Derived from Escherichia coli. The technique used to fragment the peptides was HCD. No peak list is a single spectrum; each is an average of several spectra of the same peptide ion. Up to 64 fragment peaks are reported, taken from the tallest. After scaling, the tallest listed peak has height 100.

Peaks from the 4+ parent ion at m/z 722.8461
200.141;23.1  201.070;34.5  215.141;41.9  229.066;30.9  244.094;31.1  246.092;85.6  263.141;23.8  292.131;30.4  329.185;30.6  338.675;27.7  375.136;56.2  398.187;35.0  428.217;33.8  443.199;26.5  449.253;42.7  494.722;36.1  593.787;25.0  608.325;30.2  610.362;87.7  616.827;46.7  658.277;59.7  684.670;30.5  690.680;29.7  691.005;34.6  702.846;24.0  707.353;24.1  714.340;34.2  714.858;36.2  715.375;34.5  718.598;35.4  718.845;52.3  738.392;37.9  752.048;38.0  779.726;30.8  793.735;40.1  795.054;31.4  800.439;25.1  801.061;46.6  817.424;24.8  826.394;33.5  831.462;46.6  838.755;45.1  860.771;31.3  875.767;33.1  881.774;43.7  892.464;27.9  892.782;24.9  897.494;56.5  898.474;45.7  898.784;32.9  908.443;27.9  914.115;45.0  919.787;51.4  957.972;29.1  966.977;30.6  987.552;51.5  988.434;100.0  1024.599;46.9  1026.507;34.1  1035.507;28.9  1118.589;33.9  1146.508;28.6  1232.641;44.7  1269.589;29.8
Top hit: MNELM[Oxidation]ALHTGQSLEQIERDTERDR
Certainty: 90%
Formula: C116H194N38O44S2
Protein match: ATP-dependent Clp protease proteolytic subunit (clpP, P0A6G7)
Location: 163-186
Organism: Escherichia coli
Stretches of unproven order: A6-L7, T9-D19, T20-R24
Peak identities: {"246.092": "b2", "375.136": "b3", "718.845": "parent-NH3 4+ M+1", "919.787": "y23 3+", "801.061": "y20 3+", "838.755": "y21 3+", "881.774": "y22 3+", "752.048": "y19 3+", "718.598": "parent-NH3 4+", "691.005": "y17 3+ M+1", "1026.507": "y17-H2O 2+", "229.066": "b2-NH3", "329.185": "internal QSL", "966.977": "y16 2+", "690.680": "y17 3+", "957.972": "y16-H2O 2+", "1035.507": "y17 2+", "338.675": "y5 2+"}